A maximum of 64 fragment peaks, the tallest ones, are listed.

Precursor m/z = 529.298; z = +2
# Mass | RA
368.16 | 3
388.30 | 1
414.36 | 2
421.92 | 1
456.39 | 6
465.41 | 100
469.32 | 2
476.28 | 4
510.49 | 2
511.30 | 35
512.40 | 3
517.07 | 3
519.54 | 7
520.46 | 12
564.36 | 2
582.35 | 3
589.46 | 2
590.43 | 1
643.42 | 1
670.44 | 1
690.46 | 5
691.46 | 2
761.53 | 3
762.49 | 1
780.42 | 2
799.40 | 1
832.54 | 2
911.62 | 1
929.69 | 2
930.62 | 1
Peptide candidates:
1. GAPAATLTVEK: high, 99%
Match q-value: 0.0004 | Precursor neutral mass: 1056.581 Da | Residues the ladder does not order: G1-A2, P3-A4, T8-K11
Peak labels: 368.16 (b(5)), 465.41 (y(9)++), 469.32 (b(6)), 476.28 (y(4)), 520.46 (precursor-H2O++), 582.35 (b(7)), 690.46 (y(6)), 691.46 (y(6) M+1), 761.53 (y(7)), 762.49 (y(7) M+1), 929.69 (y(9)), 930.62 (y(9) M+1)

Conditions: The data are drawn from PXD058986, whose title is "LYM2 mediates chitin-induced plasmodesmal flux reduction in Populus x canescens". The sample was prepared from Populus tremula x Populus alba. Sample details: strain: INRA 717-1B4; material: leaf; extract: chitin bead affinity pull-down, SDS-PAGE gel slice in-gel tryptic digest. The digest was prepared with trypsin. Acquisition instrument: LTQ Orbitrap Velos. MS2 resolution: low (0.5 m/z tolerance).